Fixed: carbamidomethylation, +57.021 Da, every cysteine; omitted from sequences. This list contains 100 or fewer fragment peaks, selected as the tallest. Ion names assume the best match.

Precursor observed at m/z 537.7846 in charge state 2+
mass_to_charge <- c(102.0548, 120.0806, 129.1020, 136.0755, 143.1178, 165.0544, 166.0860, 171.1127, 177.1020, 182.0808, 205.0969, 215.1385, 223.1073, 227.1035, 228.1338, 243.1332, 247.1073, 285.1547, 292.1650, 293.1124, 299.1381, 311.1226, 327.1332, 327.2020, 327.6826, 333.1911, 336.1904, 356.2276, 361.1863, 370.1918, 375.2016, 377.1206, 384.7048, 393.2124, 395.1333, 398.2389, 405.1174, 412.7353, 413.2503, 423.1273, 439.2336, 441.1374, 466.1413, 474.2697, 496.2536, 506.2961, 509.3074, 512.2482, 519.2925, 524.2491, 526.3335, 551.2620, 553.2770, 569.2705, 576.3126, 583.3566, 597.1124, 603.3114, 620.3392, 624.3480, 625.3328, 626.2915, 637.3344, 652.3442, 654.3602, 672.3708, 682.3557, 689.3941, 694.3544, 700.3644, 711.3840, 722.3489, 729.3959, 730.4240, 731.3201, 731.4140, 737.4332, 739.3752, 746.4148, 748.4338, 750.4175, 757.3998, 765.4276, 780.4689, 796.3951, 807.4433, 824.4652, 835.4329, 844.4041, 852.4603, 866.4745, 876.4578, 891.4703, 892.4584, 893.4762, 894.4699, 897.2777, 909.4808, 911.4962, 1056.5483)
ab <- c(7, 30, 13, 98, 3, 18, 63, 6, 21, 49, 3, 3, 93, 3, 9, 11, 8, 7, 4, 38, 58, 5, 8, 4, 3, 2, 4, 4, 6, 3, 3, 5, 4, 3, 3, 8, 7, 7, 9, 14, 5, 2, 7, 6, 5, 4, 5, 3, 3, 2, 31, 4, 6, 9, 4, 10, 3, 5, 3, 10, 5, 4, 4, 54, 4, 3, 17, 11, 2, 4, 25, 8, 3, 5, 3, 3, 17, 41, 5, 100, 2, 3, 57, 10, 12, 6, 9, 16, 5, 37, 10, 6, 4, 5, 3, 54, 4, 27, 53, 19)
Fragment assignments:
166.0860	y1
223.1073	y2
336.1904	y3
393.2124	y4
506.2961	y5
620.3392	y6
748.4338	y7
911.4962	y8
327.1332	b2
569.2705	b4
682.3557	b5
739.3752	b6
370.1918	b6^2
852.4603	b7
909.4808	b8
205.0969	y2-H2O
375.2016	y4-H2O
603.3114	y6-NH3
731.4140	y7-NH3
894.4699	y8-NH3
551.2620	b4-H2O
722.3489	b6-NH3
361.1863	b6-H2O^2
835.4329	b7-NH3
891.4703	b8-H2O
892.4584	b8-NH3
299.1381	a2
654.3602	a5
711.3840	a6
824.4652	a7
143.1178	int IG-CO
171.1127	int IG
228.1338	int NI
285.1547	int NIG
356.2276	int KNI
398.2389	int NIGL
413.2503	int KNIG
519.2925	int YKNI
120.0806	Imm-F
136.0755	Imm-Y
Top candidate: YYKNIGLGF [0.99]
Modifications: none
Formula: C53H75N11O13
Calculated mass: 1073.5546 Da
Error: +0.1 ppm
Intensity explained: 59%
Taxon: Homo sapiens
Residues whose order the peaks leave open: none
Likely also present: KYFGGVLEY/2 at m/z 538.28, with y1 182.0808, b2 292.1650, y2 311.1226, b3 439.2336, b4 496.2536, b5 553.2770, b6 652.3442, b7 765.4276

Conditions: This sample is of Homo sapiens origin. Recorded for this sample: strain: Jurkat; material: cells; health: T-cell acute lymphoblastic leukemia; treatment: lysis with Triton X-100; dose: 0.113% (w/v); detergent concentration: high relative to critical micelle concentration; extract: HLA class I immunoprecipitation (W6/32); fraction: pooled odd fractions. Prep note: protease digestion skipped. What were the spectra measured on? Orbitrap Fusion Lumos.